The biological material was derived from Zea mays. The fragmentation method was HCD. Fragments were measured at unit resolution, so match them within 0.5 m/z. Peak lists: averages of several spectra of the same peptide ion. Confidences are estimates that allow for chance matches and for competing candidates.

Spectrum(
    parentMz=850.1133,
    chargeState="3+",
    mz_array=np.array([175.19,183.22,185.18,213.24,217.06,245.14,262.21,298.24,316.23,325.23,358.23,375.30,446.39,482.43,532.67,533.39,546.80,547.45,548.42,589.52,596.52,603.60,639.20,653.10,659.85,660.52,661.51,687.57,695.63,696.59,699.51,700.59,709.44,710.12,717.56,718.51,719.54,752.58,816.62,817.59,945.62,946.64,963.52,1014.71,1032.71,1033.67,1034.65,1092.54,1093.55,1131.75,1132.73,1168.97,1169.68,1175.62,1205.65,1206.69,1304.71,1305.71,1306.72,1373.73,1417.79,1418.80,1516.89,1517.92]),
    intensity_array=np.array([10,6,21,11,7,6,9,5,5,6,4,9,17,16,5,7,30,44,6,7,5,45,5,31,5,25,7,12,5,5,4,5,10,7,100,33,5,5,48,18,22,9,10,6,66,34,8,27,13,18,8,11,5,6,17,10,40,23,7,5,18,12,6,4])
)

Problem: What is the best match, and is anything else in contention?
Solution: VLPLNAHEDADELVSEVGLTAISR (0.99)

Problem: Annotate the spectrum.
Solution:
ion	m/z
y7	717.56
y10	1032.71
y8	816.62
y5	547.45
b12	1304.71
y10 isotope	1033.67
y7 isotope	718.51
b12 2+	653.10
y6	660.52
b12 isotope	1305.71
y9	945.62
a2	185.18
y8 isotope	817.59
y11	1131.75
b13	1417.79
y4	446.39
b13 isotope	1418.80
y13 2+	687.57
y22 2+	1168.97
b2	213.24
y1	175.19
b13 2+	709.44
y2	262.21
y3	375.30
y9 isotope	946.64
y11 isotope	1132.73
y6 isotope	661.51
b11	1175.62
y5 isotope	548.42
b14	1516.89
y2-NH3	245.14
y10-H2O	1014.71
y13	1373.73
y3-NH3	358.23
b14 isotope	1517.92
y7-H2O	699.51

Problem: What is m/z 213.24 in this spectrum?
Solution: What appears at m/z 213.24 is b2, namely the first 2 residues (VL), charge 1+.

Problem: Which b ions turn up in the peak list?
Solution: b2, b11, b12, b13 and b14.